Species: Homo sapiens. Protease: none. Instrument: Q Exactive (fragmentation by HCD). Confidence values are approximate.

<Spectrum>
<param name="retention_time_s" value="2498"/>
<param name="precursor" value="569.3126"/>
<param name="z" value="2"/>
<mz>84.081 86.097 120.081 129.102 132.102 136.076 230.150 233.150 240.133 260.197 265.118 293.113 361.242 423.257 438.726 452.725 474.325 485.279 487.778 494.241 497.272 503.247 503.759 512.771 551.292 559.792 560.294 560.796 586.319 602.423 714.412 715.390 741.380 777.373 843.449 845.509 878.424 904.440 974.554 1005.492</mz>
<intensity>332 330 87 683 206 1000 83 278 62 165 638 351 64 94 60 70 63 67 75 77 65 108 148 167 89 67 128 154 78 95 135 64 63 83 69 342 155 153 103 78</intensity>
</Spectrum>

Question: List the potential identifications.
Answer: YENEKLTKL, probability 0.99

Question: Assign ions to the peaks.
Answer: imm K-NH3 = 84.081, imm L/I = 86.097, y1 = 132.102, imm Y = 136.076, int. TK = 230.150, y2 = 260.197, a2 = 265.118, b2 = 293.113, y3 = 361.242, y7^2 = 423.257, y4 = 474.325, y8^2 = 487.778, b8^2 = 503.759, prec-NH3^2 = 560.796, y5 = 602.423, b6 = 777.373, y7 = 845.509, b7 = 878.424, y8 = 974.554

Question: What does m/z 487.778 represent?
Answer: m/z 487.778 = y8^2; the last 8 residues (ENEKLTKL), charge 2+.

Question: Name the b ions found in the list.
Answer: b2, b6, b7 and b8.

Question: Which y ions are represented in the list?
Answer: y1, y2, y3, y4, y5, y7 and y8.